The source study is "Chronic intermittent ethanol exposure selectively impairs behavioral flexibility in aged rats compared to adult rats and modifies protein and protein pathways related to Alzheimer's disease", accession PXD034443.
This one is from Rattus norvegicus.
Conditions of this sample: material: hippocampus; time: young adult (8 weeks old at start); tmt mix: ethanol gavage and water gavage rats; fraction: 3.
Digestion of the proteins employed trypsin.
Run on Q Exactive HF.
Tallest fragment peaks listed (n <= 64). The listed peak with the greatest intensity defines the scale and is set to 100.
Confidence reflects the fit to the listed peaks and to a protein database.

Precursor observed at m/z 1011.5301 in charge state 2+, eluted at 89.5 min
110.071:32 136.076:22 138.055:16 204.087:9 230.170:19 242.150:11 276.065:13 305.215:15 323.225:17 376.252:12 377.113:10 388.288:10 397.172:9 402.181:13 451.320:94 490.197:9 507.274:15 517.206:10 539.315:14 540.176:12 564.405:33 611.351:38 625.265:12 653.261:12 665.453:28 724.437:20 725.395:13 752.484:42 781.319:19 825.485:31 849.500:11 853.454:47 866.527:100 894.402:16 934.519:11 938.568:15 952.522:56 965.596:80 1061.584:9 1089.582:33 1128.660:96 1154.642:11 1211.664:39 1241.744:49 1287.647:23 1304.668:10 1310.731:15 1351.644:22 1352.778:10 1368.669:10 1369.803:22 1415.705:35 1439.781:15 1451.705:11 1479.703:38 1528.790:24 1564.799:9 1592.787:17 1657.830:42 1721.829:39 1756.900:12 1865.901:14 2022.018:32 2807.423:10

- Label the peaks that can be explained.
  136.076	imm Y
242.150	internal-LQ
276.065	internal-DC(cam)
305.215	cleaved tag
377.113	internal-TDC(cam)
402.181	internal-C(cam)LQ
451.320	y1
490.197	internal-TDC(cam)L
517.206	internal-DC(cam)LQ
540.176	b4
564.405	y2
625.265	a5
653.261	b5
665.453	y3
752.484	y4
781.319	b6
849.500	y5-NH3
866.527	y5
894.402	b7
965.596	y6
1128.660	y7
1241.744	y8
1352.778	y9-NH3
1369.803	y9

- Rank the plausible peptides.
  YTDC(cam)LQLYVNSTLK(tmtpro) - confident

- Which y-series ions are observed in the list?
  y1, y2, y3, y4, y5, y6, y7, y8 and y9.

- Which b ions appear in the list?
  b4, b5, b6 and b7.